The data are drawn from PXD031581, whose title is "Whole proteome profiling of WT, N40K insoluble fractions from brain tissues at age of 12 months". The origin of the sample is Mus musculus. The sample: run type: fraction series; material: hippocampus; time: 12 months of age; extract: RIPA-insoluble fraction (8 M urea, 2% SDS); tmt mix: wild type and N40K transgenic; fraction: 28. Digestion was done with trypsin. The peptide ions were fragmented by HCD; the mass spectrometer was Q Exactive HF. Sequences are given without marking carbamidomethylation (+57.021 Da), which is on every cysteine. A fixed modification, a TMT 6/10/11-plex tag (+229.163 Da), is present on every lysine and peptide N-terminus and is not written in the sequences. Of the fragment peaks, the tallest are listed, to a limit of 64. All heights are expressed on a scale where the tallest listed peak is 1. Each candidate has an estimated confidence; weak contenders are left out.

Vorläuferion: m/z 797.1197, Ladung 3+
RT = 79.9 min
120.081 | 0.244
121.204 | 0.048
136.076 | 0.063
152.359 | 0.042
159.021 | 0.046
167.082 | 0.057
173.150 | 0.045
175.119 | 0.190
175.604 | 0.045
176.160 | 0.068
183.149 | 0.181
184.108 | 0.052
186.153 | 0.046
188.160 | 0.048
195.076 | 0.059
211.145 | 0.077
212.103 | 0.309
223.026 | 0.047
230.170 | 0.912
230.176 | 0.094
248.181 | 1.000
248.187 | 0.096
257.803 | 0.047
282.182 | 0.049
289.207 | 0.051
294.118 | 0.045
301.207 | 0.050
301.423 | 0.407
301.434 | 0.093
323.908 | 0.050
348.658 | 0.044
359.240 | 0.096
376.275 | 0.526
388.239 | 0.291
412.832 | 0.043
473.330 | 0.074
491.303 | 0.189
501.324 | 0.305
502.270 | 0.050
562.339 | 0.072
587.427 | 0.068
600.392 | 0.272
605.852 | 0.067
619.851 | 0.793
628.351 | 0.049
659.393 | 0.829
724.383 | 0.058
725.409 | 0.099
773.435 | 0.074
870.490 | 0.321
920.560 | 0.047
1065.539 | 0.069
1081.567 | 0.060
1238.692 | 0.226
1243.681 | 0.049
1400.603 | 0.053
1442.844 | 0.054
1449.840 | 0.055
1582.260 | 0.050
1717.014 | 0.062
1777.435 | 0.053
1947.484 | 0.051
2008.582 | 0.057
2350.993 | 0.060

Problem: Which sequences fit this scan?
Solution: KEGFFGNPLAPNPADK [secure, 99%]

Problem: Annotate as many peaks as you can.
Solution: 120.081 -> imm F; 230.170 -> tag ion; 282.182 -> internal PLA; 376.275 -> y1; 491.303 -> y2; 562.339 -> y3; 587.427 -> b1; 619.851 -> b7²⁺; 659.393 -> y4; 773.435 -> y5; 870.490 -> y6; 920.560 -> b4; 1238.692 -> b7

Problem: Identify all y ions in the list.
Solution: y1, y2, y3, y4, y5 and y6.

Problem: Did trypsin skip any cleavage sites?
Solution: 1 (after K1).

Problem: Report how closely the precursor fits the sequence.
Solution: Since the calculated m/z is 797.1209, the error works out to -1.6 ppm.